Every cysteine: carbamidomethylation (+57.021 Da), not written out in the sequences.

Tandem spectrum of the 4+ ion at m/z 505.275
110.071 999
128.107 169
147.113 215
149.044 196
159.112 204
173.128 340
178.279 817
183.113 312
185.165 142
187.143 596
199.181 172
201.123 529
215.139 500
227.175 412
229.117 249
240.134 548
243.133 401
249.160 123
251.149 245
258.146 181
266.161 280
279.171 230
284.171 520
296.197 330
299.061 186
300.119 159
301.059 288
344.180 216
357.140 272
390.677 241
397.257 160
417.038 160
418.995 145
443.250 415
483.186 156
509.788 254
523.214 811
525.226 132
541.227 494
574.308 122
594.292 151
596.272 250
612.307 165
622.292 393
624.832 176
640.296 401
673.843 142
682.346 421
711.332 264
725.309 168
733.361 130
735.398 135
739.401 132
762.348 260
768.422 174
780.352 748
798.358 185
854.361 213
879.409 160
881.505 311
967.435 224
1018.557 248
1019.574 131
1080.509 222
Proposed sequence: VTLEVIDTEHLEELLHK
Confidence: 99%
Alternative assignments: none
Chemical formula: C90H148N22O30 | Monoisotopic mass: 2017.0732 Da | Share of listed intensity explained: 33% | Taxon: Homo sapiens | Precursor neutral mass: 2017.071 Da
Ions assigned:
mz,ion
110.07,imm. H
201.12,b2
284.17,y2
682.35,y11^2
443.25,b4
173.13,a2
296.20,b3-H2O
183.11,b2-H2O
881.51,y7
266.16,y2-H2O
509.79,y8^2
1018.56,y8
344.18,int(TLE)
147.11,y1
624.83,y10^2
768.42,y6
397.26,y3
483.19,int(DTEH)
574.31,y9^2

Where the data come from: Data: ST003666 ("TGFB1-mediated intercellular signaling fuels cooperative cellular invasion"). Sample source (organism): Homo sapiens. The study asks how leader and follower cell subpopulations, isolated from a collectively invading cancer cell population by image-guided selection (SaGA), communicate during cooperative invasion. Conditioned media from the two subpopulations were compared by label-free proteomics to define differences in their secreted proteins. The sample: material: conditioned medium; strain: leader subpopulation. Digest: trypsin. Setup: Thermo Orbitrap Fusion Lumos Tribrid, HCD.